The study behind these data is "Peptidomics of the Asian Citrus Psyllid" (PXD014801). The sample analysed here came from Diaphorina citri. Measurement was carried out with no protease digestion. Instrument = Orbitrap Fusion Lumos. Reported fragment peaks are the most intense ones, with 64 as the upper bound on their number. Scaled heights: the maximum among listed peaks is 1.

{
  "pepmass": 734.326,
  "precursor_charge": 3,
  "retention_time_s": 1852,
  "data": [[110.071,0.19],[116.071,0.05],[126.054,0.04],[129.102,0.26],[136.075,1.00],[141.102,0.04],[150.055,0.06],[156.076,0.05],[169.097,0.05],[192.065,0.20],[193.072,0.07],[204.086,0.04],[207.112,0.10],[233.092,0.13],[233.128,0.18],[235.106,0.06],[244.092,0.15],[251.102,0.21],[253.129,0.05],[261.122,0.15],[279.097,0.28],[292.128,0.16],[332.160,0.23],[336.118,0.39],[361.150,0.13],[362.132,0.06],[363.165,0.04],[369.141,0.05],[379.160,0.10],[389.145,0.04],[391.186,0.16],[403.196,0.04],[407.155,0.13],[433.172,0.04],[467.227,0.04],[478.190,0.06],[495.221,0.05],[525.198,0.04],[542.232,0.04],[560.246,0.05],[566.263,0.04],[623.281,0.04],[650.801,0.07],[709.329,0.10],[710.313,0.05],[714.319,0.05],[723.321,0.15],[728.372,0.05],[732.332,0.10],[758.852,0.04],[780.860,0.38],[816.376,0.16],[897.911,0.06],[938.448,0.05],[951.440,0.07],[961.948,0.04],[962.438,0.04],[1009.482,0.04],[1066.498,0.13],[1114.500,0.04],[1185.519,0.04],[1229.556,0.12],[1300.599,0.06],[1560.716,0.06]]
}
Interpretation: YDGAYAPYAYGASKYYGSHP
How sure: secure
Monoisotopic mass: 2199.9538 Da
Intensity explained: 71%
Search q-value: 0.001
Source protein: Cuticle protein 12.5-like isoform X1 (LOC103514025, A0A1S3D9B9)
Location: 178-197
Protein's organism: Diaphorina citri
Neutral mass: 2199.956 Da
Stretches of unproven order: Y1-D2, S13-Y15, Y16-S18
Ion assignments: immonium H 110.071, y1 116.071, immonium Y 136.075, AP-28 internal 141.102, AP internal 169.097, AY-28 internal 207.112, PY-28 internal 233.128, AY internal 235.106, DGA internal 244.092, a2 251.102, y2 253.129, PY internal 261.122, b2 279.097, GAY internal 292.128, YAP internal 332.160, b3 336.118, GAYA internal 363.165, a4 379.160, b4-18 389.145, AYAP internal 403.196, b4 407.155, YAPY internal 495.221, y5-18 542.232, y5 560.246, PYAYGA internal 623.281, y12^2+ 650.801, y13^2+ 732.332, y14^2+ 780.860, y15^2+ 816.376, y16^2+ 897.911, y8 938.448, y18^2+ 961.948, y9 1009.482, y10 1066.498, y11 1229.556, y12 1300.599, y14 1560.716